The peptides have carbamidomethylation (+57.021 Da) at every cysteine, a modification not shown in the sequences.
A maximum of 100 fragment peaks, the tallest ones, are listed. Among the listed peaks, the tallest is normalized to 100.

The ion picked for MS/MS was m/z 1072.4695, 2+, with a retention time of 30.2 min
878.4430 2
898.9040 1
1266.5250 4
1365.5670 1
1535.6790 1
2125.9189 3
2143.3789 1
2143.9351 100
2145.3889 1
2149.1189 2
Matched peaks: 1266.53: y11, 1365.57: y12, 1535.68: y14, 2143.94: prec
Peptide: WYQMGIVSWGEGCDRDGK 60%
Precursor neutral mass: 2142.924 Da

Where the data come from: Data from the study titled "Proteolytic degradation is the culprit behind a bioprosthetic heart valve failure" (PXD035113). The sample was sourced from Homo sapiens. The digesting enzyme was trypsin. Measurements were performed with maXis as the instrument.